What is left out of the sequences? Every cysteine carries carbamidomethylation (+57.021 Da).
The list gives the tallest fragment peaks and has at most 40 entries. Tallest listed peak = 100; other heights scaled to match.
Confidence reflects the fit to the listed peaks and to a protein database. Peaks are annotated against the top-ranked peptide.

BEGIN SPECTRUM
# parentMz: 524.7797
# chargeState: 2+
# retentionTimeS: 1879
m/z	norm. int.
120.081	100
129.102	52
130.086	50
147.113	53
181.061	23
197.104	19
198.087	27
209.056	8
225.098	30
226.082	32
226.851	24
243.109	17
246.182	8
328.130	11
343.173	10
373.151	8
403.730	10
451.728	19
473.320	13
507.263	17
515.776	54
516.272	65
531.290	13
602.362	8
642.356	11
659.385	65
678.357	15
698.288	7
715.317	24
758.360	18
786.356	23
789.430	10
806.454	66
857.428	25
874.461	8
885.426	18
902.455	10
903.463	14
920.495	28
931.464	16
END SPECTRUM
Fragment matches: 147.113: y1 +K, 246.182: y2 +V, 473.320: y4 +RA, 602.362: y5 +E, 659.385: y6 +G, 806.454: y7 +F, 403.730: y7++, 920.495: y8 +N, 243.109: b2 +QN, 902.455: b8, 451.728: b8++, 129.102: y1-H2O, 130.086: y1-NH3, 642.356: y6-NH3, 789.430: y7-NH3, 903.463: y8-NH3, 225.098: b2-H2O, 226.082: b2-NH3, 373.151: b3-NH3, 715.317: b6-NH3, 786.356: b7-NH3, 885.426: b8-NH3, 515.776: parent-H2O++, 516.272: parent-NH3++, 343.173: int(GER), 120.081: immonium F
Leading candidate: QNFGERAVK [very strong]
Calculated mass: 1047.5461 Da
Mass error: -1.2 ppm
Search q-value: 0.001
Protein match: Albumin (ALB, P35747)
Organism: Equus caballus
Neutral mass: 1047.545 Da
Cleavage: one end was not made by the enzyme

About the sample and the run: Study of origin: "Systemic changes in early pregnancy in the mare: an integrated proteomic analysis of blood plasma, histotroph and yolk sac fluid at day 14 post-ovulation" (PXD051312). Material from Equus caballus was analysed. The sample: health: non-pregnant; time: day 14 post-ovulation. Protease used: trypsin. Spectra were acquired by HCD fragmentation.